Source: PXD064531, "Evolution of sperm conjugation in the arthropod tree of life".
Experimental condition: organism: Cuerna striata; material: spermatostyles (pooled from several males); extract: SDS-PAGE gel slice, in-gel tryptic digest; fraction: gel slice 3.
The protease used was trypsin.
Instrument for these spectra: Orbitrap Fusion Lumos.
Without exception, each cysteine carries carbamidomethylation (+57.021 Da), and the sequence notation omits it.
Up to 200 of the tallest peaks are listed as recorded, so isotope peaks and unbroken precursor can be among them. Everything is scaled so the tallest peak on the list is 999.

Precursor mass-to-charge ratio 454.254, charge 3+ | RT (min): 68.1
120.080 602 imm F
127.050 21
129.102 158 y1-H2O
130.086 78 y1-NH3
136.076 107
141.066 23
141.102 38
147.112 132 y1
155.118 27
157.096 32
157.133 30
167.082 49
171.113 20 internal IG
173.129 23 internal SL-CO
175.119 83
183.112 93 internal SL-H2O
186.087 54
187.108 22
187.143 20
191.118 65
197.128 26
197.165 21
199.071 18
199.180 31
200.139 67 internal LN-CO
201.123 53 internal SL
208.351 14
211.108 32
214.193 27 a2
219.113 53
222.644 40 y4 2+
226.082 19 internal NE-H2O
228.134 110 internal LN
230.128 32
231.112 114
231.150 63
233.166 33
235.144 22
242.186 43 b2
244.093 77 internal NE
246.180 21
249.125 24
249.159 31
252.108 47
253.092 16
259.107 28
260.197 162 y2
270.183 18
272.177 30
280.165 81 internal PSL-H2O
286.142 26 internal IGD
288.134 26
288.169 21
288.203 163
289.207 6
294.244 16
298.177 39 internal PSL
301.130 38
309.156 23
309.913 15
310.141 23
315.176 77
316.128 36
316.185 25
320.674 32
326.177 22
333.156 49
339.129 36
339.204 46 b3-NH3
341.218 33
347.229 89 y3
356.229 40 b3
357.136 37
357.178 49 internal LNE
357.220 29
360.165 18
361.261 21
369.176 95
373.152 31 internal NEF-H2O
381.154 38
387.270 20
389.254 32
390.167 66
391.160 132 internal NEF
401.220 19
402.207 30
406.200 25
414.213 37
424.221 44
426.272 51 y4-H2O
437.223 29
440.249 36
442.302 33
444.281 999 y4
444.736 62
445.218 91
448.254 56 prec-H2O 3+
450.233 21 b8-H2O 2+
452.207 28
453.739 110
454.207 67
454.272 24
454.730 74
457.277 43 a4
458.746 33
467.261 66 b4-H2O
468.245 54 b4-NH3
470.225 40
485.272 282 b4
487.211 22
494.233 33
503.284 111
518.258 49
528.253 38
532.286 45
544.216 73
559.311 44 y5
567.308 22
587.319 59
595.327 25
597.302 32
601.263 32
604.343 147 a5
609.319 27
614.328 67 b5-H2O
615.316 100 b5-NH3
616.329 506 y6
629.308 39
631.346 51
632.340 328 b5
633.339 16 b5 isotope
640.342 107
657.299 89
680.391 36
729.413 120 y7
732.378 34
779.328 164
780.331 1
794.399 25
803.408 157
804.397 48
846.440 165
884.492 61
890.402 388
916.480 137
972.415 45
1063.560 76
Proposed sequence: KLNEFIGDPSLK 99%
Modified residues: none
Molecular formula: C62H101N15O19
Monoisotopic mass: 1359.7398 Da
Explained intensity: 50%
Cleavages seen: 10 of 11
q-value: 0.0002
Protein: Oligomycin sensitivity conferral protein (g.11618, A0A1B6EK86)